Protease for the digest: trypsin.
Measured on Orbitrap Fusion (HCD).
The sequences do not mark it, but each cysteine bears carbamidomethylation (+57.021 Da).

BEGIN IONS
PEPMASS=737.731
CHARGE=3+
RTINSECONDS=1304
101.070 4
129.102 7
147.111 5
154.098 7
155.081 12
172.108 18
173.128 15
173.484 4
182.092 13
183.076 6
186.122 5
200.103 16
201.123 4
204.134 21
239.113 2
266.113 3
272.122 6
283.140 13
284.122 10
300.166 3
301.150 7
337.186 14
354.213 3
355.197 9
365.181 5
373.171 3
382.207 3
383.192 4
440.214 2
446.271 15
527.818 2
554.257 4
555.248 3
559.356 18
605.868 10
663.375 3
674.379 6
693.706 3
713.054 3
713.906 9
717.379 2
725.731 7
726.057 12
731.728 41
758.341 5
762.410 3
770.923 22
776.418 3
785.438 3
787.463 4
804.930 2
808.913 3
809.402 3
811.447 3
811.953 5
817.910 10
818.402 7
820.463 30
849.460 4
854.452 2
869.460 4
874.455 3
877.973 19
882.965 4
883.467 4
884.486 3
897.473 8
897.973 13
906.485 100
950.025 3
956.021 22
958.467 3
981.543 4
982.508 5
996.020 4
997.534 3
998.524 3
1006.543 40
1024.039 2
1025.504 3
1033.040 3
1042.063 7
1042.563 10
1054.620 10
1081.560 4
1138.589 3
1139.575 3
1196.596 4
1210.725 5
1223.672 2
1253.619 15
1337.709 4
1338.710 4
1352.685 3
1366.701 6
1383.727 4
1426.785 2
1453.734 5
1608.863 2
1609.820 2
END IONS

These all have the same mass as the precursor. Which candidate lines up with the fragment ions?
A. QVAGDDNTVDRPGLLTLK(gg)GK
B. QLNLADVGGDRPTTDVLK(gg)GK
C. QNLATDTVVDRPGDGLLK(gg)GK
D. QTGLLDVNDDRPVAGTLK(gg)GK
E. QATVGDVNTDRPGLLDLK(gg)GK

Option E. b and y ions matched: 7 for A, 8 for B, 7 for C, 8 for D and 24 for E.

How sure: confident, 99%
Ions assigned: 101.07 is a1, 129.10 is y1-H2O, 147.11 is y1, 155.08 is internal PG, 172.11 is a2, 173.13 is internal TV-CO, 182.09 is b2-H2O, 183.08 is b2-NH3, 186.12 is y2-H2O, 200.10 is b2, 201.12 is internal TV, 204.13 is y2, 272.12 is internal VGD, 283.14 is b3-H2O, 284.12 is b3-NH3, 300.17 is internal K(gg)G, 301.15 is b3, 373.17 is internal TVGD, 382.21 is b4-H2O, 383.19 is b4-NH3, 440.21 is b5-NH3, 446.27 is y3, 527.82 is y9 2+, 554.26 is b6-H2O, 555.25 is b6-NH3, 559.36 is y4, 605.87 is y10 2+, 663.38 is y11 2+, 674.38 is y5, 713.91 is y12 2+, 731.73 is precursor-H2O 3+, 762.41 is y13-NH3 2+, 770.92 is y13 2+, 787.46 is y6, 811.45 is y14-H2O 2+, 811.95 is y14-NH3 2+, 817.91 is b16-H2O 2+, 818.40 is b16-NH3 2+, 820.46 is y14 2+, 869.46 is y15-NH3 2+, 874.46 is b17-H2O 2+, 877.97 is y15 2+, 883.47 is b17 2+, 897.47 is y16-H2O 2+, 897.97 is y16-NH3 2+, 906.49 is y16 2+, 956.02 is y17 2+, 996.02 is b18-NH3 2+, 997.53 is y18-H2O 2+, 1006.54 is y18 2+, 1024.04 is b19-H2O 2+, 1033.04 is b19 2+, 1042.06 is y19 2+, 1042.56 is y19 2+ 13C, 1054.62 is y9, 1210.73 is y10, 1426.79 is y12